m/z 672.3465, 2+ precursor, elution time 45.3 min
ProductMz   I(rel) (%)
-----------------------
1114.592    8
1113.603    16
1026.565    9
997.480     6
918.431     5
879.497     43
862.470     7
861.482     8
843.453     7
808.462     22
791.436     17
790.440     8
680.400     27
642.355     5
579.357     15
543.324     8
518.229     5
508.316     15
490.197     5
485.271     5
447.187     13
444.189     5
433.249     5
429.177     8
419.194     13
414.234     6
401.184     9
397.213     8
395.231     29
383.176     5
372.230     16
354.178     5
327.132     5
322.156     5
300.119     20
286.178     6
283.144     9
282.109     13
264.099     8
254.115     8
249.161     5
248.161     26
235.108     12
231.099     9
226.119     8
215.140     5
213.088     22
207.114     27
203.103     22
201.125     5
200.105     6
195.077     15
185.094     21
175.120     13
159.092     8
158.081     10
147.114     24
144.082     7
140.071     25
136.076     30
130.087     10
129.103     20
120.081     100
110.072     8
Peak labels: Imm-F 120.081; y1-H2O 129.103; y1-NH3 130.087; y1 147.114; int(AQ) 200.105; a2 203.103; int(SF-CO) 207.114; b2-H2O 213.088; b2 231.099; int(SF) 235.108; y2 248.161; int(TAL) 286.178; b3-H2O 300.119; y3 395.231; int(QTAL) 414.234; int(TALF) 433.249; b4-H2O 447.187; y4 508.316; b5-H2O 518.229; y5 579.357; y6 680.400; y7-H2O 790.440; y7-NH3 791.436; y7 808.462; y8-H2O 861.482; y8-NH3 862.470; y8 879.497; y9 1026.565; y10 1113.603
Candidate peptides:
#1 ETSFAQTALFTK, probability 99%
Mods: none
Formula: C61H94N14O20
Monoisotopic mass: 1342.6769 Da
Mass error: +1.2 ppm
Explained intensity: 63%
Cleavages seen: 10 of 11
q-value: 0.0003
Measured neutral mass: 1342.678 Da

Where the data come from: enzyme=trypsin. Precursors were fragmented using HCD.